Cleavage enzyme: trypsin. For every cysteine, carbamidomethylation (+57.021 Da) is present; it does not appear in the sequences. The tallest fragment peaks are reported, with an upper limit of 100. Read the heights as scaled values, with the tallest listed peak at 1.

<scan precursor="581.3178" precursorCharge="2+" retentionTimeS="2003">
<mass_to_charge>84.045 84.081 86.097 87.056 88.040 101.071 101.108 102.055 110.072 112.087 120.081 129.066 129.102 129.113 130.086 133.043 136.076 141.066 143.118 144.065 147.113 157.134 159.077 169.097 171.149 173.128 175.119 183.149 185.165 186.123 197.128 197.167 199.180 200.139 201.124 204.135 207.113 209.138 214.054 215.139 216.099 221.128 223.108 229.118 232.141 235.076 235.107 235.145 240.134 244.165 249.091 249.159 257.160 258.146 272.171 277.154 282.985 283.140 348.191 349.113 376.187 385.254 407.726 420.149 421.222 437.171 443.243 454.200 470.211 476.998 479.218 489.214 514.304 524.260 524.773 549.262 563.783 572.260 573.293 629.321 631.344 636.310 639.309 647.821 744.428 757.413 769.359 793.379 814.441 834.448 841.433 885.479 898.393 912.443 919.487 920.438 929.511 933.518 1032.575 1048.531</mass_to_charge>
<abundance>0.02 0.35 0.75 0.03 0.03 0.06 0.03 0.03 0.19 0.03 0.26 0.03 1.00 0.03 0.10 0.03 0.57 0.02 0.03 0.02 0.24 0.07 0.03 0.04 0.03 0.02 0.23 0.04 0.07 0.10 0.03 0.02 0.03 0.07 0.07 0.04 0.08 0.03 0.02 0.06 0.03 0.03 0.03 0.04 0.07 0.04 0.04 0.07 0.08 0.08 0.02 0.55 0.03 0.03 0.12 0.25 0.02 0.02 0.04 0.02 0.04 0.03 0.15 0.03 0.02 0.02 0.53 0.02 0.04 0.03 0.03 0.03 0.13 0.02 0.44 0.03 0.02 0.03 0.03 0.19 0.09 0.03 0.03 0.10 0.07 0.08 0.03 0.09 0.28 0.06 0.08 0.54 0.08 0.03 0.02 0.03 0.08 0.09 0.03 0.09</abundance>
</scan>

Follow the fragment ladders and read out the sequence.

Precursor at m/z 581.3178 and 2+, hence neutral mass 1160.621 Da.

y ladder, starting at 19.018 for water plus a proton, read from the C-terminus:
y1 175.119: +156.101 = R
y2 272.171: +97.052 = P
y3 385.254: +113.083 = L/I
y4 514.304: +129.050 = E
y5 629.321: +115.017 = D
y6 757.413: +128.092 = K
y7 814.441: +57.028 = G
y8 885.479: +71.038 = A
y9 1048.531: +163.052 = Y
What is left from the last y ion to MH+: 113.10 = L/I

The b series goes from the N-terminus, and its starting value is a proton (1.007):
b2 277.154: +276.147 = maybe L/I + Y; order not shown
b3 348.191: +71.037 = A

The peptide IYAGKDELPR is the match, with a theoretical mass of 1160.619 Da. The steps do not tell L from I, so the letters chosen there are not shown by the ladders.

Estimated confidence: 99%
Fragment assignments: 175.12 (y1), 272.17 (y2), 385.25 (y3), 514.30 (y4), 629.32 (y5), 757.41 (y6), 814.44 (y7), 407.73 (y7(2+)), 885.48 (y8), 443.24 (y8(2+)), 1048.53 (y9), 524.77 (y9(2+)), 277.15 (b2), 348.19 (b3), 249.16 (a2), 101.07 (int AG-CO), 129.07 (int AG), 186.12 (int GK), 207.11 (int YA-CO), 235.11 (int YA), 257.16 (int AGK), 84.05 (imm E-H2O), 84.08 (imm K-NH3), 86.10 (imm L/I), 88.04 (imm D), 101.11 (imm K), 102.06 (imm E), 112.09 (imm R-NH3), 129.11 (imm R), 136.08 (imm Y)